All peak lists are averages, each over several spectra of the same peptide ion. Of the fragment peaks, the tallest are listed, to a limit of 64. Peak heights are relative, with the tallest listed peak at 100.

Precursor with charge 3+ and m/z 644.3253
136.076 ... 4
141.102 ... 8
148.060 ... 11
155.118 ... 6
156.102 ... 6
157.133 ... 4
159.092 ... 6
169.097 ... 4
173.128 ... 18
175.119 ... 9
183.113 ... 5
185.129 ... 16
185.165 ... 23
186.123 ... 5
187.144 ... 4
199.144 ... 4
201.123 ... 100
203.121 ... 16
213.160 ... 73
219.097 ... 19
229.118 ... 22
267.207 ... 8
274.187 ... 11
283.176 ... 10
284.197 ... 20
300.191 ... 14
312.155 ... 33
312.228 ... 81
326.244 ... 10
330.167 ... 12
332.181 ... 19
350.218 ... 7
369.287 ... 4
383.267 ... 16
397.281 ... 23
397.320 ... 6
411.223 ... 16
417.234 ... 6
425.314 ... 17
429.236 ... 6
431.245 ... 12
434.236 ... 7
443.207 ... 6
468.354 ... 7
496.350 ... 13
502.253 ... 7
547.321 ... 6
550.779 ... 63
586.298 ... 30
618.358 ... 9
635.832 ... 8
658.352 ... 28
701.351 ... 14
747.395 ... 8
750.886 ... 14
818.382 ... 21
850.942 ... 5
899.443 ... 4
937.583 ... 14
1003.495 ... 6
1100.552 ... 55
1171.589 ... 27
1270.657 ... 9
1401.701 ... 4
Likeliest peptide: DITVVMVAPK[+58.0055]C[+58.0055]PGTEVR
Reliability: fairly confident, 90%
Not ruled out: none
Formula: C82H139N21O28S2
Theoretical neutral mass: 1929.9540 Da
Bonds covered: 6 of 16
From protein: Ketol-acid reductoisomerase (NADP(+)) (ilvC, P05793)
Explained peaks: 201.123: a2 | 312.155: b3-H2O | 658.352: y6 | 229.118: b2 | 411.223: b4-H2O | 300.191: internal TVV | 330.167: b3 | 274.187: y2 | 175.119: y1 | 429.236: b4

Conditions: organism=Escherichia coli. The technique used to fragment the peptides was HCD.